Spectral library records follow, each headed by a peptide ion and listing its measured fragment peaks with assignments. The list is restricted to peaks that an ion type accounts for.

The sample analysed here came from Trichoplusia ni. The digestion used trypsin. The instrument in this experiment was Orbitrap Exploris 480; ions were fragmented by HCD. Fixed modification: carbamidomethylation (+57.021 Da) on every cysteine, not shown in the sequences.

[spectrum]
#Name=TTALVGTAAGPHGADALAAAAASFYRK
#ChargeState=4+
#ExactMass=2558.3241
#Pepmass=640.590
m/e | Int. | assignment
129.10 | 100 | y1-H2O
256.13 | 53 | b3-H2O
842.46 | 52 | y7
771.42 | 44 | y6
185.09 | 40 | b2-H2O
700.38 | 37 | y5
913.50 | 35 | y8
130.09 | 34 | y1-NH3
120.08 | 33 | imm. F
175.11 | 33 | a2
157.10 | 31 | internal VG
274.14 | 30 | b3
984.53 | 29 | y9
185.13 | 22 | internal AL
1055.57 | 22 | y10
203.10 | 21 | b2
1037.53 | 20 | y22²⁺
157.13 | 18 | internal AL-CO
492.77 | 16 | y9²⁺
922.51 | 15 | b11-H2O
387.23 | 15 | b4
386.22 | 15 | y6²⁺
887.47 | 14 | y18²⁺
143.08 | 13 | internal AA
235.11 | 12 | internal SF
147.11 | 12 | y1
922.98 | 11 | y19²⁺
859.46 | 11 | b20²⁺
1087.07 | 10 | y23²⁺
214.12 | 10 | internal AAA
258.15 | 10 | internal VGT
725.05 | 10 | y23³⁺
136.08 | 9 | imm. Y
Confidence: 99%

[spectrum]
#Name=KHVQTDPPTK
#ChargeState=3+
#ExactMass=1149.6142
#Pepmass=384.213
m/e | Int. | assignment
442.27 | 100 | y4
345.22 | 37 | y3
249.14 | 23 | b2-NH3
221.64 | 21 | y4²⁺
248.16 | 21 | y2
129.10 | 19 | y1-H2O
147.11 | 18 | y1
130.09 | 12 | y1-NH3
424.26 | 12 | y4-H2O
217.08 | 12 | internal TD
266.16 | 9 | b2
346.18 | 8 | b6-H2O²⁺
365.23 | 8 | b3
327.21 | 7 | y3-H2O
403.72 | 7 | b7²⁺
355.19 | 7 | b6²⁺
237.14 | 7 | internal HV
347.22 | 7 | b3-H2O
183.12 | 6 | b3²⁺
Confidence: 99%

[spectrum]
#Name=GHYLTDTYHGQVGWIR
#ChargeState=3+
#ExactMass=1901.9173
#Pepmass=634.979
m/e | Int. | assignment
195.09 | 100 | b2
815.46 | 75 | y7
167.09 | 37 | a2
136.08 | 35 | imm. Y
952.52 | 31 | y8
358.15 | 29 | b3
476.76 | 24 | y8²⁺
716.86 | 18 | y12²⁺
855.43 | 16 | y14²⁺ 13C
531.31 | 16 | y4
175.12 | 15 | y1
854.93 | 13 | y14²⁺
249.16 | 11 | internal YL-CO
773.40 | 11 | y13²⁺
758.44 | 11 | y6
630.38 | 9 | y5
1115.58 | 7 | y9
933.42 | 6 | b8-H2O
666.33 | 6 | y11²⁺
1331.66 | 6 | y11
1432.71 | 6 | y12
608.82 | 6 | y10²⁺
277.16 | 6 | internal YL
764.89 | 5 | y13-NH3²⁺
788.36 | 5 | b7
1216.63 | 5 | y10
301.13 | 5 | internal HY
770.35 | 5 | b7-H2O
340.14 | 4 | b3-H2O
687.32 | 4 | b6
215.14 | 4 | internal LT
288.21 | 4 | y2
558.30 | 4 | y9²⁺
273.14 | 4 | internal HY-CO
159.09 | 4 | imm. W
217.08 | 4 | internal TD
318.13 | 4 | internal TDT
471.24 | 4 | b4
474.29 | 3 | y3
271.18 | 3 | y2-NH3
951.43 | 3 | b8
764.39 | 3 | y13-H2O²⁺
923.43 | 3 | a8
187.15 | 3 | internal LT-CO
Confidence: 99%

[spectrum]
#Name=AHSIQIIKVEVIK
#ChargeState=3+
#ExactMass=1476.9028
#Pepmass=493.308
m/e | Int. | assignment
129.10 | 100 | y1-H2O
209.10 | 100 | b2
147.11 | 70 | y1
130.09 | 57 | y1-NH3
715.48 | 49 | y6
537.28 | 48 | b5
650.37 | 42 | b6
173.13 | 37 | internal SI-CO
587.38 | 36 | y5
181.11 | 35 | a2
828.56 | 33 | y7
469.63 | 27 | y12³⁺
763.45 | 27 | b7
329.18 | 27 | internal SIQ
456.28 | 20 | internal KVEV
569.37 | 20 | y5-H2O
229.12 | 19 | internal VE
260.20 | 19 | y2
296.14 | 19 | b3
635.41 | 18 | y11²⁺
201.12 | 18 | internal SI
941.65 | 16 | y8
488.31 | 14 | y4
328.19 | 14 | internal VEV
560.33 | 12 | b10²⁺
526.85 | 12 | y9-NH3²⁺
409.22 | 12 | b4
632.36 | 11 | b6-H2O
391.21 | 10 | b4-H2O
1069.70 | 10 | y9
442.27 | 9 | internal SIQI
466.24 | 9 | internal HSIQ
359.27 | 9 | y3
242.19 | 8 | y2-H2O
225.10 | 8 | internal HS
622.37 | 7 | a6
278.13 | 7 | b3-H2O
487.31 | 7 | precursor-H2O³⁺
535.36 | 7 | y9²⁺
358.24 | 7 | y6²⁺
269.14 | 7 | b5²⁺
242.15 | 7 | internal IQ
526.35 | 7 | y9-H2O²⁺
519.27 | 7 | b5-H2O
745.44 | 6 | b7-H2O
214.16 | 6 | internal IQ-CO
Confidence: 99%